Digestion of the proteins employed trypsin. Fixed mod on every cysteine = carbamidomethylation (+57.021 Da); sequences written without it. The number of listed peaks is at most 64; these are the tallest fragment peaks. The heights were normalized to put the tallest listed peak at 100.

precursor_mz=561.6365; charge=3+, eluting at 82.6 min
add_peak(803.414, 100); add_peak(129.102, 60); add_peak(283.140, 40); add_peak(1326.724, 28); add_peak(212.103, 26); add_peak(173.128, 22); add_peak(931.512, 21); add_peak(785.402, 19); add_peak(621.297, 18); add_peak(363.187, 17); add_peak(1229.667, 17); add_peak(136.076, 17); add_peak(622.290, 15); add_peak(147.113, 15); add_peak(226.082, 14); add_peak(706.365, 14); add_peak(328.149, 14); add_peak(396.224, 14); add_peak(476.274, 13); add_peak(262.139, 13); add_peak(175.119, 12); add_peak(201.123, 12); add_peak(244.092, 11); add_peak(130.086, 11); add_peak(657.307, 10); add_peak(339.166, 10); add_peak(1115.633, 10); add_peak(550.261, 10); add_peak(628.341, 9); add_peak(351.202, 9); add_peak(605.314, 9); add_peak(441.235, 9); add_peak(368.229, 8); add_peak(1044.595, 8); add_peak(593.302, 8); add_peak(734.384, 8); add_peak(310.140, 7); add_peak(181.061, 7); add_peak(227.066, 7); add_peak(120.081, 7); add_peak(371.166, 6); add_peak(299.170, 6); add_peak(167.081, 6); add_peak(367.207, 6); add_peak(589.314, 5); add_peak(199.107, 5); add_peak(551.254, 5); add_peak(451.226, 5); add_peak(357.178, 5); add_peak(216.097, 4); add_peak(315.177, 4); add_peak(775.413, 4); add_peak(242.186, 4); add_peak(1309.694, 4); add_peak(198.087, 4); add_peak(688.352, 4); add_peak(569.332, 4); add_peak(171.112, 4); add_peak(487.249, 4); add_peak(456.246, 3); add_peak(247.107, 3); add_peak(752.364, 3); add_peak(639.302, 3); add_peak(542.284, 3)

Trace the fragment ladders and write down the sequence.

With a charge of 3+, the precursor at m/z 561.6365 amounts to 1681.888 Da as a neutral molecule.

Stepping through the y ions from the C-terminus, beginning from water plus a proton (19.018):
y1 147.113: +128.095 = K
y2 262.139: +115.026 = D
y3 363.187: +101.048 = T
y4 476.274: +113.087 = L/I
y5 605.314: +129.040 = E
y6 706.365: +101.051 = T
y7 803.414: +97.049 = P
y8 931.512: +128.098 = K
y9 1044.595: +113.083 = L/I
y10 1115.633: +71.038 = A
y11 1229.667: +114.034 = N
y12 1326.724: +97.057 = P
How far from the last y ion to MH+? 356.17 = a gap of unknown composition

b series, reading in from the N-terminus, initial value a proton (1.007):
b2 244.092: +243.085 = a gap that fits D + Q, or E + N, or G + W (order open)
b3 357.178: +113.086 = L/I
b(n) 639.302: +282.124 = a gap of unknown composition

That gives <243.085>LPNALKPTELTDK; these steps do not settle the rest. L = Leu or Ile.

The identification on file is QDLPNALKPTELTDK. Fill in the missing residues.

Gap 243.085 -> QD (243.086)
Total: 1681.889 Da calculated, 1681.888 Da from the precursor.

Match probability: 0.99
Labelled peaks: y1 at 147.113, y2 at 262.139, y3 at 363.187, y4 at 476.274, y5 at 605.314, y6 at 706.365, y7 at 803.414, y8 at 931.512, y9 at 1044.595, y10 at 1115.633, y11 at 1229.667, y12 at 1326.724, b2 at 244.092, b3 at 357.178, b6 at 639.302, y1-H2O at 129.102, y1-NH3 at 130.086, y6-H2O at 688.352, y7-H2O at 785.402, y12-NH3 at 1309.694, b2-H2O at 226.082, b2-NH3 at 227.066, b3-H2O at 339.166, b5-H2O at 550.261, b5-NH3 at 551.254, b6-H2O at 621.297, b6-NH3 at 622.290, b7-H2O at 734.384, a2 at 216.097, internal-PT-CO at 171.112, internal-PT at 199.107, internal-PN at 212.103, internal-LK at 242.186, internal-PNA at 283.140, internal-NAL at 299.170, internal-PTE-H2O at 310.140, internal-PTE at 328.149, internal-LPNA at 396.224, internal-PTEL at 441.235, internal-KPTE at 456.246, internal-PTELT at 542.284, internal-PTELTD at 657.307